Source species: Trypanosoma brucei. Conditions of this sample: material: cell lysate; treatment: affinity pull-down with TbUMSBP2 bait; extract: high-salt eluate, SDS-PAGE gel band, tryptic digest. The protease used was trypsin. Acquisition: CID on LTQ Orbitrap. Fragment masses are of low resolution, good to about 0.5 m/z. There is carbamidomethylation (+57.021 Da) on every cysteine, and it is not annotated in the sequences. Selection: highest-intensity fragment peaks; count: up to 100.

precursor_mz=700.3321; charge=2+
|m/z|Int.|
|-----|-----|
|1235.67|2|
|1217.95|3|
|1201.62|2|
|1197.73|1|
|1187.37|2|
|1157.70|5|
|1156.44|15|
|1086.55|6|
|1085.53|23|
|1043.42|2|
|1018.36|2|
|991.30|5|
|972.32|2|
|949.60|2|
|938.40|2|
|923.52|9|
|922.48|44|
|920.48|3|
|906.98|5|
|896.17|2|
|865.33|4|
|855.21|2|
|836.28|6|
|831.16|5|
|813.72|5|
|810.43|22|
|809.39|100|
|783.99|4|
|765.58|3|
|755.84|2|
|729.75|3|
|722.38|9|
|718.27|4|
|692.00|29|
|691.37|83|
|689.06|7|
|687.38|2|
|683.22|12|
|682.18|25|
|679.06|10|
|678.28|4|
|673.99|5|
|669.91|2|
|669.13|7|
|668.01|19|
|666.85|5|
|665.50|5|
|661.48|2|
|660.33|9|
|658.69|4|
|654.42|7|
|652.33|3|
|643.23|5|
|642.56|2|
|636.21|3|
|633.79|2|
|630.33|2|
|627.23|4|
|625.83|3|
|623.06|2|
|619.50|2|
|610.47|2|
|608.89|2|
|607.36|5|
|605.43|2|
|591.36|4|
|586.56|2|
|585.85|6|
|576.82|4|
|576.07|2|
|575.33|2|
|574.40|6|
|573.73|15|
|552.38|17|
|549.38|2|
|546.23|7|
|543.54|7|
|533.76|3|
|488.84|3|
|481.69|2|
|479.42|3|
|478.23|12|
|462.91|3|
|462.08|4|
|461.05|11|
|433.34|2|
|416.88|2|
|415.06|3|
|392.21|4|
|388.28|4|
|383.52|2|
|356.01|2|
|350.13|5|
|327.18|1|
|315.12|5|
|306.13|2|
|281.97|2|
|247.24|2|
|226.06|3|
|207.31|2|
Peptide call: QDAYISGICSSAK - 99%
Mods: only the fixed ones
Molecular formula: C58H94N16O22S
Mass error: +3.4 ppm
Matched intensity: 55%
Backbone bonds with an ion: 7 of 12
From protein: Trans-sialidase, putative (30J2.90, Q585U3)
Observed mass: 1398.650 Da
Peak assignments: [(226.06, "b2-H2O"), (315.12, "b3"), (392.21, "y4"), (461.05, "b4-NH3"), (462.08, "b4-NH3 13C"), (478.23, "b4"), (479.42, "b4 13C"), (552.38, "y5"), (574.40, "b5-NH3"), (575.33, "b5-NH3 13C"), (591.36, "b5"), (660.33, "b6-H2O"), (661.48, "b6-H2O 13C"), (678.28, "b6"), (691.37, "p-H2O 2+"), (718.27, "b7-NH3"), (722.38, "y7"), (809.39, "y8"), (810.43, "y8 13C"), (922.48, "y9"), (923.52, "y9 13C"), (1085.53, "y10"), (1086.55, "y10 13C"), (1156.44, "y11")]